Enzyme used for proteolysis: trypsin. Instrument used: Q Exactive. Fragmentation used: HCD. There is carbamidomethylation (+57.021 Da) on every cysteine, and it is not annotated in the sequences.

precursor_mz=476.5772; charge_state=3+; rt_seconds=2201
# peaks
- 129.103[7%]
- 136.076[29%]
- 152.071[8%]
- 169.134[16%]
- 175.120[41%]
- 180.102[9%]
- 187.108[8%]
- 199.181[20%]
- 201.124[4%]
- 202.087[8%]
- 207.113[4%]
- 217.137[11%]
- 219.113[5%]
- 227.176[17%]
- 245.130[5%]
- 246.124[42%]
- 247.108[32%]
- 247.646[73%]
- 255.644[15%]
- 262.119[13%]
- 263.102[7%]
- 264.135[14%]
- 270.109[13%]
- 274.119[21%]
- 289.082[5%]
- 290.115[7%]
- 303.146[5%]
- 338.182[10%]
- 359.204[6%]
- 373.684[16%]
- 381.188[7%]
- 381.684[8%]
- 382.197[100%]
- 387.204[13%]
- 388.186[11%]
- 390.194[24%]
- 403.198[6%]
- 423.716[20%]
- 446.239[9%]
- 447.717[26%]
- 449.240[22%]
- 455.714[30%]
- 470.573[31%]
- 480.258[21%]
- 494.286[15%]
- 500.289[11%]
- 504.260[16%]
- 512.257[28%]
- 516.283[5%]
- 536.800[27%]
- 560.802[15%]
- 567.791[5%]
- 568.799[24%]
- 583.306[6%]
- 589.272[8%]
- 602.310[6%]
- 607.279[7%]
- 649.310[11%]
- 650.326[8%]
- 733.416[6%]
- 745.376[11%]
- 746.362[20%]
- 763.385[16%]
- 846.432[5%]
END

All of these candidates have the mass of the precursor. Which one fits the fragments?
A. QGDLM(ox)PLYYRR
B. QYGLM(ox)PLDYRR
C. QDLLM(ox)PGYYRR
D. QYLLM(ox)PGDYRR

It's D: QYLLM(ox)PGDYRR.

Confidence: high
Peaks accounted for: Imm-Y 136.08 | y1+ 175.12 | internal LL-CO 199.18 | internal LL 227.18 | y3++ 247.65 | a2+ 264.14 | internal PGD 270.11 | b2-H2O+ 274.12 | y6-NH3++ 373.68 | y6++ 382.20 | b3-H2O+ 387.20 | b3-NH3+ 388.19 | y7-CH4SO++ 423.72 | y7++ 455.71 | precursor-H2O+++ 470.57 | y8-CH4SO++ 480.26 | y3+ 494.29 | b4-H2O+ 500.29 | y8++ 512.26 | y9-CH4SO++ 536.80 | y9++ 568.80 | internal PGDYR 589.27 | y5-NH3+ 649.31 | y10++ 650.33 | y6-H2O+ 745.38 | y6-NH3+ 746.36 | y6+ 763.39